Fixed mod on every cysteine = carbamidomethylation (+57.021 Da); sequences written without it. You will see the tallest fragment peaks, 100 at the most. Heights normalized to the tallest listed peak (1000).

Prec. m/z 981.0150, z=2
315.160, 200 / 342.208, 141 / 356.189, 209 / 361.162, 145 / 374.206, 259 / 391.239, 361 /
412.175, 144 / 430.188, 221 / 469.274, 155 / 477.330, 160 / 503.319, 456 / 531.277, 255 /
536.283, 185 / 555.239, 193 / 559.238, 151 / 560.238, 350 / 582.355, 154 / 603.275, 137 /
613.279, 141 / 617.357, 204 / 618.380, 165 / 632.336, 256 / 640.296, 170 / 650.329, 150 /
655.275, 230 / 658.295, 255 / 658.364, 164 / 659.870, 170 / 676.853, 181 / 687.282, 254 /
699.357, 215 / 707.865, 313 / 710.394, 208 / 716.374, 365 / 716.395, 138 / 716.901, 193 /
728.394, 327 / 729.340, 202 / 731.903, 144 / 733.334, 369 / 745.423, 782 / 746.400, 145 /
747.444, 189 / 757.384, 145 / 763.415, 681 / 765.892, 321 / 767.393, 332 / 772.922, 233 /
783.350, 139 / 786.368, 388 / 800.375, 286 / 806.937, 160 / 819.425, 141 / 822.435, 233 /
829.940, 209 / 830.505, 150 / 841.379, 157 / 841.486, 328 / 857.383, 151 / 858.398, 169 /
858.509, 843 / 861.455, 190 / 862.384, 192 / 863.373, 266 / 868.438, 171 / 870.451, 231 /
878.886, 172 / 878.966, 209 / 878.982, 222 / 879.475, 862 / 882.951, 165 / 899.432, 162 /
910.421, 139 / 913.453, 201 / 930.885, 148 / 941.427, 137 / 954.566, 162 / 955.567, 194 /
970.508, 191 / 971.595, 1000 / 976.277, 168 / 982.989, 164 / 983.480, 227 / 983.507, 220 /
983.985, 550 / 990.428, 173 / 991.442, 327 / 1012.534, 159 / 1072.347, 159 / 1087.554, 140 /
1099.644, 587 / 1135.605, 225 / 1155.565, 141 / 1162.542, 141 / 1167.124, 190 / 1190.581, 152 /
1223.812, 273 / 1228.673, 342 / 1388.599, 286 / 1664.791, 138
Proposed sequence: IIYLNQLLQEDSLNVAD
Probability correct: 0.99
PTMs: none
Precursor mass error: +0.1 ppm
Explained intensity: 27%
Backbone bonds with an ion: 8 of 16
Source protein: Proteasome activator complex subunit 2 (PSME2, Q9UL46)
Location: 40-56
Species: Homo sapiens
Peptide ends: one end was not made by the enzyme
Residues the ladder does not order: I1-L4, D11-S12, L13-D17
Interpreted peaks: 531.277 -> y5, 733.334 -> y7 +DS, 862.384 -> y8 +E, 990.428 -> y9 +Q, 503.319 -> b4, 617.357 -> b5 +N, 745.423 -> b6 +Q, 858.509 -> b7 +L, 971.595 -> b8 +L, 1099.644 -> b9 +Q, 1228.673 -> b10 +E, 728.394 -> b6-NH3, 841.486 -> b7-NH3, 954.566 -> b8-NH3, 830.505 -> a7, 356.189 -> int LNQ, 469.274 -> int LNQL, 955.567 -> b8-NH3 isotope

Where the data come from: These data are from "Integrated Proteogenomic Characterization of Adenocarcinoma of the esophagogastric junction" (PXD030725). The sample was prepared from Homo sapiens. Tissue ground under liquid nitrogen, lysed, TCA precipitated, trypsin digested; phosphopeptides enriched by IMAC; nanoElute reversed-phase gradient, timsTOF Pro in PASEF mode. Recorded for this sample: material: esophagogastric junction tissue. Protein cleavage by trypsin.